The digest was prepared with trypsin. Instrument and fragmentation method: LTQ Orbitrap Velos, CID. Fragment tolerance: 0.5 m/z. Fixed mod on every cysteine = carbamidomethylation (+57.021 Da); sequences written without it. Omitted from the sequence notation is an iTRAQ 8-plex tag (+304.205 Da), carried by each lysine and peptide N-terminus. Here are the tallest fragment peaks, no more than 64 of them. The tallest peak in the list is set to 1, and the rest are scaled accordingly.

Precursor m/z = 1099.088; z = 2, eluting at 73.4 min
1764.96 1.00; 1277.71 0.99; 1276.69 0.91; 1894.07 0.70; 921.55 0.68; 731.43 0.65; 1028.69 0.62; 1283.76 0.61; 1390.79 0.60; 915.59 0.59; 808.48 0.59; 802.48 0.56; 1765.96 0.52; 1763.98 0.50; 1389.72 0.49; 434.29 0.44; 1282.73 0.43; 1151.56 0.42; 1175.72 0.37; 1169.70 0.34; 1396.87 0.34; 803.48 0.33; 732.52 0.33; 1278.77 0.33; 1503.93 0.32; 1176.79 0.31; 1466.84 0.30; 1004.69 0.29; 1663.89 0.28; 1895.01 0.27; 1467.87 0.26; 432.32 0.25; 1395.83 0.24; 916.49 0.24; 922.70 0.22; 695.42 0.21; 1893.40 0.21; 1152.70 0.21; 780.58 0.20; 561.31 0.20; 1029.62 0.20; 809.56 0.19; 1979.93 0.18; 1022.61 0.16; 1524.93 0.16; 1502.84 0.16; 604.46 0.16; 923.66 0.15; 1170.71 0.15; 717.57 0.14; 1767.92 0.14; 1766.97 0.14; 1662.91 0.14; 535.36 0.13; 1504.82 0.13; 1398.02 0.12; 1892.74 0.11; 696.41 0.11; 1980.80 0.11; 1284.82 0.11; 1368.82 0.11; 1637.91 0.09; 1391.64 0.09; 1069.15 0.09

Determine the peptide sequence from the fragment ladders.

With m/z 1099.088 and charge 2+, the precursor has a neutral mass of 2196.161 Da.

In the y series, reading runs from the C-terminus and begins at water plus a proton (19.018):
y? 432.32: +413.30 = residues not identified by this step
y? 561.31: +128.99 = E
y? 731.43: +170.12 = maybe A + V, or G + L/I; order not shown
y? 802.48: +71.05 = A
y? 915.59: +113.11 = L/I
y? 1028.69: +113.10 = L/I
y? 1175.72: +147.03 = F
y? 1276.69: +100.97 = T
y? 1389.72: +113.03 = L/I
y? 1502.84: +113.12 = L/I
y? 1662.91: +160.07 = C(+57.02)
y? 1763.98: +101.07 = T
How far from the last y ion to MH+? 433.19 = E with the terminal +304.21

The b series goes from the N-terminus, and its starting value is a proton (1.007):
b1 434.29: +433.28 = E with the terminal +304.21
b2 535.36: +101.07 = T
b3 695.42: +160.06 = C(+57.02)
b4 808.48: +113.06 = L/I
b5 921.55: +113.07 = L/I
b6 1022.61: +101.06 = T
b7 1169.70: +147.09 = F
b8 1282.73: +113.03 = L/I
b9 1395.83: +113.10 = L/I
b10 1466.84: +71.01 = A

From these steps alone: ETCLLTFLLA[170.12]E[413.30]. I and L are not distinguished.

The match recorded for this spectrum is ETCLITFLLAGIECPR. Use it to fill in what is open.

170.12: GI, 170.106 by calculation
413.30: C[+57.0215]PR, 413.185 by calculation
Whole peptide: calculated 2196.159 Da, measured 2196.161.

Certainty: 0.99
Annotated peaks: y_3 (432.32), b_1 (434.29), b_2 (535.36), y_4 (561.31), b_3 (695.42), b_3 isotope (696.41), y_6 (731.43), y_6 isotope (732.52), a_4 (780.58), y_7 (802.48), y_7 isotope (803.48), b_4 (808.48), b_4 isotope (809.56), y_8 (915.59), y_8 isotope (916.49), b_5 (921.55), b_5 isotope (922.70), b_6-H2O (1004.69), b_6 (1022.61), y_9 (1028.69), y_9 isotope (1029.62), b_7 (1169.70), b_7 isotope (1170.71), y_10 (1175.72), y_10 isotope (1176.79), y_11 (1276.69), b_8 (1282.73), y_12 (1389.72), b_9 (1395.83), b_10 (1466.84), b_10 isotope (1467.87), y_13 (1502.84), y_14 (1662.91), y_15 (1763.98)